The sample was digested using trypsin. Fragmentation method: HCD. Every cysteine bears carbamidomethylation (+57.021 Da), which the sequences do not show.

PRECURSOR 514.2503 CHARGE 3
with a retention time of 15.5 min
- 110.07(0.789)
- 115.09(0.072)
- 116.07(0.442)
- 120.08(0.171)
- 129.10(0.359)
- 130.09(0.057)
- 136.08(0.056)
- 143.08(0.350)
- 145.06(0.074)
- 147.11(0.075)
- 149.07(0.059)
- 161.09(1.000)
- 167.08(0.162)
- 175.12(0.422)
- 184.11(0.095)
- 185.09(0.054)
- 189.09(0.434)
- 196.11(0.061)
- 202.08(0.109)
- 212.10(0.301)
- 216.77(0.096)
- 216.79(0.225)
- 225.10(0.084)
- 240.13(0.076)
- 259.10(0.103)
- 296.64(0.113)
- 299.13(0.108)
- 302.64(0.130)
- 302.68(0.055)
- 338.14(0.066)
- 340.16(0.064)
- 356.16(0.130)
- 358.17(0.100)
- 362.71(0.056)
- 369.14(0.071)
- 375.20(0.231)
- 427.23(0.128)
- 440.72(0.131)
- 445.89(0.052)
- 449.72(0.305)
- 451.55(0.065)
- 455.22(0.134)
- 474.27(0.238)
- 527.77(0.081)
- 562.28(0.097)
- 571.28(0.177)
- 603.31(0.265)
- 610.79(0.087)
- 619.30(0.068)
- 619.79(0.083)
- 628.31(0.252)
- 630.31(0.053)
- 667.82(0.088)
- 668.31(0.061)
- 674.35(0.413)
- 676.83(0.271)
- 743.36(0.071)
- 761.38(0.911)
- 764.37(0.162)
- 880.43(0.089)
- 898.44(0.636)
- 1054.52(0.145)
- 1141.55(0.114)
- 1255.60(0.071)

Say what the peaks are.
110.07 immonium H; 145.06 int SG; 161.09 a2; 167.08 int SP-H2O; 175.12 y1; 184.11 int PN-CO; 185.09 int SP; 189.09 b2; 202.08 int NS; 212.10 int PN; 225.10 int HS; 259.10 int NSG; 299.13 int SPN; 356.16 int PNSG; 358.17 y3-NH3; 375.20 y3; 440.72 y8-H2O++; 449.72 y8++; 451.55 y13+++; 455.22 int PNSGV; 474.27 y4; 527.77 y10++; 562.28 y11-H2O++; 571.28 y11++; 603.31 y5; 619.30 b13++; 619.79 y12-NH3++; 628.31 y12++; 667.82 y13-H2O++; 668.31 y13-NH3++; 674.35 y6; 676.83 y13++; 743.36 y7-H2O; 761.38 y7; 880.43 y8-H2O; 898.44 y8; 1054.52 y10; 1141.55 y11; 1255.60 y12

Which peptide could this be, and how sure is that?
TSPNSGVHSAEVAER
Confidence: 0.99
Also possible: none close